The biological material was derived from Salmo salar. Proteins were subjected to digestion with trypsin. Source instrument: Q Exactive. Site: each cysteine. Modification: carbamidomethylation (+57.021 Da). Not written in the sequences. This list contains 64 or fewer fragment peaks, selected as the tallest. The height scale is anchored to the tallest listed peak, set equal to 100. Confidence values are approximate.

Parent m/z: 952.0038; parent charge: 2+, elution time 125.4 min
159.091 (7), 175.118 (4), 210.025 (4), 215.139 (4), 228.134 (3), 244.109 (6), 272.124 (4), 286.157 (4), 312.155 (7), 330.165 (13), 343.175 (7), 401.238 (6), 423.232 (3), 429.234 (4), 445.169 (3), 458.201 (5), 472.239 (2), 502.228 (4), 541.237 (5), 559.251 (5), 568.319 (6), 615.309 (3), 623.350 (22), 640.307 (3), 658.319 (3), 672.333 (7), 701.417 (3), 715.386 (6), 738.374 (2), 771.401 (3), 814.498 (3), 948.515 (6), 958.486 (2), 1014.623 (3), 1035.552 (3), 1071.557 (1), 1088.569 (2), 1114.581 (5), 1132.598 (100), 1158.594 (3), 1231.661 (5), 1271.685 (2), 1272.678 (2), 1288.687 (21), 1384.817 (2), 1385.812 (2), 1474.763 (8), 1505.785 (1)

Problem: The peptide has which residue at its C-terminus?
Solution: Arginine [R].

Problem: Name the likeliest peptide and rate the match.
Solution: ITDVWGVPSPIDTVFTR - firm

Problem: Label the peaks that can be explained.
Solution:
y1	175.118
y3	423.232
y5	623.350
y6	738.374
y8	948.515
y9	1035.552
y10	1132.598
y11	1231.661
y12	1288.687
y13	1474.763
b2	215.139
b3	330.165
b4	429.234
b5	615.309
b6	672.333
b7	771.401
y10-H2O	1114.581
b3-H2O	312.155
a4	401.238
internal-WG	244.109
internal-VW	286.157
internal-VWG	343.175
internal-DVWG	458.201
internal-TDVW	502.228
immonium W	159.091

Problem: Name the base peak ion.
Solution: The peak at m/z 1132.598 comes from y10, that is, the last 10 residues (PSPIDTVFTR), charge 1+.